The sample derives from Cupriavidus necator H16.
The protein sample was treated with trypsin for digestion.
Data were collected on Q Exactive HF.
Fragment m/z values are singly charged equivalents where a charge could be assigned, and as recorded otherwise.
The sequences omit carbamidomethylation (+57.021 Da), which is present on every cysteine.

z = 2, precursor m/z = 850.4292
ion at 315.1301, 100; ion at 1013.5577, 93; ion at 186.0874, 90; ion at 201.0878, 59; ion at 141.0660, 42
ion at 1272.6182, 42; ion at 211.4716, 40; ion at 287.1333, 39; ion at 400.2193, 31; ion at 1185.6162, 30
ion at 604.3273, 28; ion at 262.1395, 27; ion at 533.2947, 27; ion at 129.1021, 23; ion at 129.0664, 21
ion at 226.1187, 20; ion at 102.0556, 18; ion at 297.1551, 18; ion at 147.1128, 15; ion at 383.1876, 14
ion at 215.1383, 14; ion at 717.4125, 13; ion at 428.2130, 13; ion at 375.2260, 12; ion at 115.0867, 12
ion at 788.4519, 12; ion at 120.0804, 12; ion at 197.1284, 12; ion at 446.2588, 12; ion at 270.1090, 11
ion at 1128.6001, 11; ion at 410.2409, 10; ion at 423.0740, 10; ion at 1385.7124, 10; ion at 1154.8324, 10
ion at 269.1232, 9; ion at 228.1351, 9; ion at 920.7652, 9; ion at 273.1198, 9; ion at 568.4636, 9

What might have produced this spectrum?
  GGAEISGDPQALASALDK [0.99]

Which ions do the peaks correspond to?
315.1301	b4
1013.5577	y10
186.0874	b3
201.0878	internal-AE
1272.6182	y13
287.1333	a4
400.2193	a5
1185.6162	y12
604.3273	y6
262.1395	y2
533.2947	y5
129.1021	y1-H2O
129.0664	internal-GA
226.1187	internal-PQ
102.0556	immonium E
297.1551	internal-PQA
147.1128	y1
717.4125	y7
428.2130	b5
375.2260	y3
788.4519	y8
446.2588	y4
270.1090	internal-GDP
1128.6001	y11
410.2409	internal-PQAL
1385.7124	y14

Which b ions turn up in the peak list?
b3, b4 and b5.

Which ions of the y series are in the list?
y1, y2, y3, y4, y5, y6, y7, y8, y10, y11, y12, y13 and y14.